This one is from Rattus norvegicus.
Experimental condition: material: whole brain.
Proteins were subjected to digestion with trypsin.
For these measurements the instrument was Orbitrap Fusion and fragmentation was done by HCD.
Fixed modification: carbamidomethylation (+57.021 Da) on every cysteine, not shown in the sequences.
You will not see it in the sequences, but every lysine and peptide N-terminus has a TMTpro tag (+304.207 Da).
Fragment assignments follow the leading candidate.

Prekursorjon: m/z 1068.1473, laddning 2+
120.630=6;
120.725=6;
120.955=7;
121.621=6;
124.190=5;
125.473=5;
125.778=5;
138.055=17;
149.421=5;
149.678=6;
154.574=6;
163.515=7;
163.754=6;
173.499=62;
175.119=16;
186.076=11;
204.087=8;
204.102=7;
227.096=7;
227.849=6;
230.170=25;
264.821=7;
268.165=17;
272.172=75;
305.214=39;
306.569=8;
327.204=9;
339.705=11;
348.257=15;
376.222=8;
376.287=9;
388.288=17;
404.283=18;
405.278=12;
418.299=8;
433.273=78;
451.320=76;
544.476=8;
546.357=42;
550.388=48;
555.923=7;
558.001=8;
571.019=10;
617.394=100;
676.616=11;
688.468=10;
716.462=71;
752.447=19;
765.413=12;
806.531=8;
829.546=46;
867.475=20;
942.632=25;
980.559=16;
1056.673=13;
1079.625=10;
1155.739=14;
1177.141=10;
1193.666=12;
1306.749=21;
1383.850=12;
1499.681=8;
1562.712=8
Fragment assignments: intact tag = 305.214 | LNV internal = 327.204 | a1 = 405.278 | b1 = 433.273 | y1 = 451.320 | b2 = 546.357 | y2 = 550.388 | b3 = 617.394 | a4 = 688.468 | b4 = 716.462 | y4 = 752.447 | b5 = 829.546 | y5 = 867.475 | b6 = 942.632 | y6 = 980.559 | b7 = 1056.673 | y7 = 1079.625 | b8 = 1155.739 | y8 = 1193.666 | y9 = 1306.749 | b10 = 1383.850
Potential peptides:
1. QLAVLLNVLDSDVK (99%)
PTMs: only the fixed ones
Calculated monoisotopic mass: 2134.2859 Da
Bond coverage: 12 of 13
Neutral mass: 2134.280 Da
Order taken from the database: S11-D12